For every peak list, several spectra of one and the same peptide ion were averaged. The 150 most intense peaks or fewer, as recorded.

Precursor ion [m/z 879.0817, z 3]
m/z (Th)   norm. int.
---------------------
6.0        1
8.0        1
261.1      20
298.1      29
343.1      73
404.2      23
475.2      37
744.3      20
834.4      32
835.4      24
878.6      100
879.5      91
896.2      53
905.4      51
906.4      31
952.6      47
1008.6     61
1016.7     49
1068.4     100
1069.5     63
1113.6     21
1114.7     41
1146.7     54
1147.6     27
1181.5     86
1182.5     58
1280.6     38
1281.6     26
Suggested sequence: DGGLLM(ox)Q(deam)LDGNSHVIYAETEAAGTR, 0.75; alternatively DGGLLM(ox)QLDGN(deam)SHVIYAETEAAGTR, 0.15
Peak assignments (first sequence): b4 (343.1), y4 (404.2), y5 (475.2), y14-NH3^2 or y14-H2O^2 (744.3), y8 (834.4), y17^2 (896.2), y9 (905.4), y9 isotope (906.4), y18^2 (952.6), b19^2 (1016.7), y10 (1068.4), y10 isotope (1069.5), b11-H2O (1113.6), y21^2 (1146.7), y11 (1181.5), y11 isotope (1182.5), y12 (1280.6), y12 isotope (1281.6)

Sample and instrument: The sample was obtained from Zea mays. Note that fragmentation was by HCD. Fragment m/z values are accurate only to about 0.5.